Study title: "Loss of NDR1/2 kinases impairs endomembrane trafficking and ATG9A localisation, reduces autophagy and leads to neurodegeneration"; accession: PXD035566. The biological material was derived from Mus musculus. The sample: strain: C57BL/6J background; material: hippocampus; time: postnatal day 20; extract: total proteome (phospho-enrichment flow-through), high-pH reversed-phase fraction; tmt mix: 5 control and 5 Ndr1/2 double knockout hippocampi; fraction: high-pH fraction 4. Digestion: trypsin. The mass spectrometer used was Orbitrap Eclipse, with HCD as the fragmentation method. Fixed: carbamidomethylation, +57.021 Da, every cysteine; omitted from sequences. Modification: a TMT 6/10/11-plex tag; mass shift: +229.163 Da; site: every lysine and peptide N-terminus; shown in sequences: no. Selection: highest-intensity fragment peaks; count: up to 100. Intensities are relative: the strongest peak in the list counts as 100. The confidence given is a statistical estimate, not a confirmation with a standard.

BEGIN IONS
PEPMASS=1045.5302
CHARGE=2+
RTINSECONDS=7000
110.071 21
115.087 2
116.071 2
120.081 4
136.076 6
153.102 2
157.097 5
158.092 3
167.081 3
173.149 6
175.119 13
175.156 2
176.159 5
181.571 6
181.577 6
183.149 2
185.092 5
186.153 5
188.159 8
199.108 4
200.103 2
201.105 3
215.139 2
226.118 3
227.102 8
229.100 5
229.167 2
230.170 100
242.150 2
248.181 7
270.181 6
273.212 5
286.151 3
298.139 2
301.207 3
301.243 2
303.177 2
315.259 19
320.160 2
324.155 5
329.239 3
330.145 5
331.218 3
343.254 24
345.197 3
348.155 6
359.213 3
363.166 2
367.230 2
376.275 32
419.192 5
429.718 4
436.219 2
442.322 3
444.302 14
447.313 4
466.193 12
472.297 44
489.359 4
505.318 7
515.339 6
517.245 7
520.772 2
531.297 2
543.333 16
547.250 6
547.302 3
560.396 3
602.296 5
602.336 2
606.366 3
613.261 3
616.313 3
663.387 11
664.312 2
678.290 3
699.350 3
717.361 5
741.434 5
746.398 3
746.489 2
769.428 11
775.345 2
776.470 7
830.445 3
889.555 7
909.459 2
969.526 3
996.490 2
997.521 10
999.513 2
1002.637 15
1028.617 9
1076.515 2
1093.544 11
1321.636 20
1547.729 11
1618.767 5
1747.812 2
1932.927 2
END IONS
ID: LEAPEPMPSYAQMLQR (high)
Protein match: Ceramide synthase 1 (Cers1, P27545) | Residues: 10-25 | Organism: Mus musculus | Measured neutral mass: 2089.046 Da
Peak annotations: 136.076 immonium Y; 158.092 y1-NH3; 175.119 y1; 230.170 tag ion; 286.151 y2-NH3; 298.139 int(EAP); 303.177 y2; 315.259 a1; 324.155 int(PEP); 330.145 int(PSY-H2O); 343.254 b1; 348.155 int(PSY); 363.166 int(YAQ); 419.192 int(PSYA); 444.302 a2; 472.297 b2; 515.339 a3; 543.333 b3; 547.250 int(PSYAQ); 547.302 y4; 678.290 int(PSYAQM); 741.434 a5; 746.398 y6; 769.428 b5; 909.459 y7; 969.526 a7; 996.490 y8; 997.521 b7; 1076.515 y9-NH3; 1093.544 y9; 1321.636 y11; 1547.729 y13; 1618.767 y14; 1747.812 y15